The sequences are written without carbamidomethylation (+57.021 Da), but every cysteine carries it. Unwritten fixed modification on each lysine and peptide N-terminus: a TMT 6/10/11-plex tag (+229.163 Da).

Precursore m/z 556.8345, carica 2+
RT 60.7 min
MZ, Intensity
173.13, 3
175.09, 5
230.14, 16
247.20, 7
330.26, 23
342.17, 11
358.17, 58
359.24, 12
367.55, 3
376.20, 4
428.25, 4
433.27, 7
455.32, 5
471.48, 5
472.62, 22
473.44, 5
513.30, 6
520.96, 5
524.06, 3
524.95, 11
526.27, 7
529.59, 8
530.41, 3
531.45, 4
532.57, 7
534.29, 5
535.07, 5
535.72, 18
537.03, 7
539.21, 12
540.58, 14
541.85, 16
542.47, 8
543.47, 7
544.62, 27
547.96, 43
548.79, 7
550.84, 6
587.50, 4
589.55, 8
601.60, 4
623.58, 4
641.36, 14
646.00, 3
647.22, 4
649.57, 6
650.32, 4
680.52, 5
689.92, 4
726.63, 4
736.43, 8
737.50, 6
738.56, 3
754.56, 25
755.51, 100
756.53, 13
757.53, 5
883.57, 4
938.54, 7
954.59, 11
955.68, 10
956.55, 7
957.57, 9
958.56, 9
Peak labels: y1 +R (175.09); y7 (755.51); b1 +Q (358.17); b4 +PVS (641.36); b5 +L (754.56); b7 +PS (938.54); y3-NH3 (342.17); b5-H2O (736.43); a1 (330.26); a3 (526.27); p-H2O²⁺ (547.96); y7+i (756.53)
Proposed peptide: QPVSLPSR
Match confidence: good, 95%
Could also be: none close
Mods: only the fixed ones
Calculated monoisotopic mass: 1111.6552 Da
Precursor mass error: -0.7 ppm
Share of listed intensity explained: 45%
Bond coverage: 4 of 7
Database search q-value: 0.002
Protein match: Inactive carboxypeptidase-like protein X2 (Cpxm2, Q9D2L5)

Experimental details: Sample organism: Mus musculus. Protease: trypsin. Spectra were acquired by CID fragmentation; the instrument was Orbitrap Fusion Lumos. Fragment m/z values are accurate only to about 0.5.